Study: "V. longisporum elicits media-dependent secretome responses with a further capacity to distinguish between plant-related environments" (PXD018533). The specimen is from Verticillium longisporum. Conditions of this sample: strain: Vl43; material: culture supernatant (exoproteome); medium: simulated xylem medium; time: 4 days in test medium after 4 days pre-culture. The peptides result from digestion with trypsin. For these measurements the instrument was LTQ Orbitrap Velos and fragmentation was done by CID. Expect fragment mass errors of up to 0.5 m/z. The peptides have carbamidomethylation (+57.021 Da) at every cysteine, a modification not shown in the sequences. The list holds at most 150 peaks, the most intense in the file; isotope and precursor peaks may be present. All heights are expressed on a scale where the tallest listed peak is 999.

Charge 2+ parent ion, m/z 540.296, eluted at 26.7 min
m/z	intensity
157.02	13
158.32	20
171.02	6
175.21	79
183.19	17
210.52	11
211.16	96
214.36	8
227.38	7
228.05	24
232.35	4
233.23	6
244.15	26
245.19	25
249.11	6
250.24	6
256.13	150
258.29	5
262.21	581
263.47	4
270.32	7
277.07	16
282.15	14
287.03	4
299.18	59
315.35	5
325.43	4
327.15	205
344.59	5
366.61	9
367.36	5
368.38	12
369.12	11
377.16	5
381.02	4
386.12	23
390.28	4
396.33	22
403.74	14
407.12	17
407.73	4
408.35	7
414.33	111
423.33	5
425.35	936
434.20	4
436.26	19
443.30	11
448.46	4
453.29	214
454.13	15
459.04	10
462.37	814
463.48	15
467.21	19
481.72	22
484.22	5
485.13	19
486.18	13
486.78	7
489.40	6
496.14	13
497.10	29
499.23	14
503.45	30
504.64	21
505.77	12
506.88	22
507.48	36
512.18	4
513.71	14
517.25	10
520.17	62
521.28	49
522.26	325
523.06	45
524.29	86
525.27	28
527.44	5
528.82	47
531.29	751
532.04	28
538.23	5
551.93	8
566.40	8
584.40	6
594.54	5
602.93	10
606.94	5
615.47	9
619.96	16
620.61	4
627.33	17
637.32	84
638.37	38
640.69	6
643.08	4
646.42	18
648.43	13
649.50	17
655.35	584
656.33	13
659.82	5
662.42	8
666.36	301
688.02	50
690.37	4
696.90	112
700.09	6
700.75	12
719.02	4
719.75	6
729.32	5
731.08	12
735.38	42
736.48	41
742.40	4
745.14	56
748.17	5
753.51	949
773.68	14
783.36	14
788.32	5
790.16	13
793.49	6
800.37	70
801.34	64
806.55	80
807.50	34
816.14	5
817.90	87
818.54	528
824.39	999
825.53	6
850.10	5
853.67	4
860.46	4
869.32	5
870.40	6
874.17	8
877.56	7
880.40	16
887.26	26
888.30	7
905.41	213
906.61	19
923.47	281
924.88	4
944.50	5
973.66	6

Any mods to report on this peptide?
No reportable modification.

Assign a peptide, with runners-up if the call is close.
GVVASQLYSR
Match confidence: 99%

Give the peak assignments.
y(1) = 175.21, y(2) = 262.21, y(3) = 425.35, y(5) = 666.36, y(6) = 753.51, y(7) = 824.39, y(8) = 923.47, y(8)^2 = 462.37, b(3) = 256.13, b(4) = 327.15, b(5) = 414.33, b(7) = 655.35, b(8) = 818.54, b(9) = 905.41, y(2)-18 = 244.15, y(6)-18 = 735.38, y(7)-18 = 806.55, y(8)-18^2 = 453.29, b(5)-18 = 396.33, b(6)-18 = 524.29, b(7)-18 = 637.32, b(8)-18 = 800.37, a(3) = 228.05, a(4) = 299.18, precursor-18^2 = 531.29, b(7) 13C = 656.33, y(7) 13C = 825.53, b(9) 13C = 906.61

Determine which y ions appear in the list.
y1, y2, y3, y5, y6, y7 and y8.

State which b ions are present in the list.
b3, b4, b5, b7, b8 and b9.